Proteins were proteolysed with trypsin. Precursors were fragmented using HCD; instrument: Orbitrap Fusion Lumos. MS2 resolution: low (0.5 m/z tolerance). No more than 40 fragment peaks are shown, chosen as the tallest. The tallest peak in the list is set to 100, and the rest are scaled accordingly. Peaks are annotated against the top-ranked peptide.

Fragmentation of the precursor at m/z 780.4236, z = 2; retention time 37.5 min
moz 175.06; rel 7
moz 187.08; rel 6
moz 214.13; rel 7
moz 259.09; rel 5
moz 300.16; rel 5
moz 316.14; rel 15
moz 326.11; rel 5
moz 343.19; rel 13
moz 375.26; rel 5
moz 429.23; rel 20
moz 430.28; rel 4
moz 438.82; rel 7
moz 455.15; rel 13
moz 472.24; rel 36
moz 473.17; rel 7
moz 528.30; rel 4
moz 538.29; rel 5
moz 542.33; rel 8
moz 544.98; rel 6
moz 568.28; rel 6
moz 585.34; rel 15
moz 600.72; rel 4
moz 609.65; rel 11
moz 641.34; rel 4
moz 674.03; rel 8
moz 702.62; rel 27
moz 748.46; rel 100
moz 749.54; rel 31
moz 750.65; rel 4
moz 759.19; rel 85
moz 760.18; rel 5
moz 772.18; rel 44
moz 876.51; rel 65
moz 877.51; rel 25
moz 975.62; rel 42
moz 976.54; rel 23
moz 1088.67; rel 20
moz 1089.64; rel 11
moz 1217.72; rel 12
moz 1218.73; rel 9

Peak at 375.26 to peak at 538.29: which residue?
The difference is 163.03, which corresponds to tyrosine (Y), residue mass 163.06.

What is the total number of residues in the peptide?
It contains 13 residues.

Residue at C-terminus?
Arginine [R].

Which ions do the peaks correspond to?
175.06 y1 +R
375.26 y3 +AE
538.29 y4 +Y
748.46 y6 +PI
876.51 y7 +K
438.82 y7^2+
975.62 y8 +V
1088.67 y9 +L
544.98 y9^2+
1217.72 y10 +E
609.65 y10^2+
674.03 y11^2+ +E
702.62 y12^2+ +G
214.13 b2 +[+43.0058]-LG
343.19 b3 +E
472.24 b4 +E
585.34 b5 +L
326.11 b3-NH3
568.28 b5-NH3
455.15 b8^2+ or b4-NH3
473.17 b4 13C
749.54 y6 13C
877.51 y7 13C
976.54 y8 13C
1089.64 y9 13C
1218.73 y10 13C

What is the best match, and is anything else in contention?
[+43.0058]-LGEELVKPIYAER
P(correct): 0.85